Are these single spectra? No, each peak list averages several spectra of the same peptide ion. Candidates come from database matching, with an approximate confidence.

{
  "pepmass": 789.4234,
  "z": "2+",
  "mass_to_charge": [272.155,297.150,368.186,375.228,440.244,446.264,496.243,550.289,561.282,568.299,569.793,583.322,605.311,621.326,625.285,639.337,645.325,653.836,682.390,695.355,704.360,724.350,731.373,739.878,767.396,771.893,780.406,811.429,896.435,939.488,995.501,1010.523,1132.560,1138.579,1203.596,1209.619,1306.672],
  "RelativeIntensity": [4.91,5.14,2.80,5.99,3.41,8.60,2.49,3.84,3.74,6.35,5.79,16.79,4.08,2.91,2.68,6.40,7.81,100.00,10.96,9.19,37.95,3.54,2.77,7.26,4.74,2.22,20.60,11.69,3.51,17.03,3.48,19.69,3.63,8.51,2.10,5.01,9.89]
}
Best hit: VATPAQAQEVHASLR 99%
Theoretical neutral mass: 1576.8322 Da
Intensity explained: 98%
Bonds covered: 12 of 14
Protein's organism: Zea mays
Order not shown by the fragments: S13-R15
Annotated peaks:
- b3, 272.155
- internal-PAQ, 297.150
- internal-PAQA, 368.186
- y3, 375.228
- b5, 440.244
- y4, 446.264
- internal-PAQAQ, 496.243
- b6-18, 550.289
- y10-17^2+, 561.282
- b6, 568.299
- y10^2+, 569.793
- y5, 583.322
- y11^2+, 605.311
- b7-18, 621.326
- internal-PAQAQE, 625.285
- b7, 639.337
- y12-17^2+, 645.325
- y12^2+, 653.836
- y6, 682.390
- y13-18^2+, 695.355
- y13^2+, 704.360
- y14^2+, 739.878
- b8, 767.396
- prec-18^2+, 780.406
- y7, 811.429
- b9, 896.435
- y8, 939.488
- b10, 995.501
- y9, 1010.523
- b11, 1132.560
- y10, 1138.579
- b12, 1203.596
- y11, 1209.619
- y12, 1306.672

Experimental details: The biological source of the sample is Zea mays. Method used for fragmentation: CID.